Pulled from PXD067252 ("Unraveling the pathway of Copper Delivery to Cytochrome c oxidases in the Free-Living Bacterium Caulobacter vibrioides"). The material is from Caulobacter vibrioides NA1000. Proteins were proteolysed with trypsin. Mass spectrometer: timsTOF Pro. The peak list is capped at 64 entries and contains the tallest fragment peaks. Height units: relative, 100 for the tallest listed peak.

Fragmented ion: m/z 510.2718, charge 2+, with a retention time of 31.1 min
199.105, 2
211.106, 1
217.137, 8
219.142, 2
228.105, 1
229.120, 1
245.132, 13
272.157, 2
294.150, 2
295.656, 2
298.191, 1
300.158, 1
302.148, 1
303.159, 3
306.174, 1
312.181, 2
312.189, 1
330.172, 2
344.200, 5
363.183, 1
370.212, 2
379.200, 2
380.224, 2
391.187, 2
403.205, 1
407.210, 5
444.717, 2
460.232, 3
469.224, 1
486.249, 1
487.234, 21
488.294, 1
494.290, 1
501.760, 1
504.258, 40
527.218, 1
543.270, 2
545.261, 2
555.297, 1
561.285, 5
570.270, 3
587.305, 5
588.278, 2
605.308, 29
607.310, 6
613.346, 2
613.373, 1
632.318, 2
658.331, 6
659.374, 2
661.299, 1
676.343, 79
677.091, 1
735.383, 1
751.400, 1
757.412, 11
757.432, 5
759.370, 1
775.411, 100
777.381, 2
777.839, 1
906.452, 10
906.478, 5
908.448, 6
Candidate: LMVATPTMR
Conf.: high, 99%
Matched intensity: 80%; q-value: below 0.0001; Species: Caulobacter vibrioides; Measured neutral mass: 1018.529 Da
Annotated peaks: 217.14 -> a2 | 245.13 -> b2 | 294.15 -> y5-18^2 | 303.16 -> y5^2 | 344.20 -> b3 | 379.20 -> y7-18^2 | 407.21 -> y3 | 486.25 -> y4-18 | 487.23 -> y4-17 | 501.76 -> p-17^2 | 504.26 -> y4 | 587.31 -> y5-18 | 588.28 -> y5-17 | 605.31 -> y5 | 613.35 -> b6 | 658.33 -> y6-18 | 676.34 -> y6 | 757.41 -> y7-18 | 775.41 -> y7 | 906.45 -> y8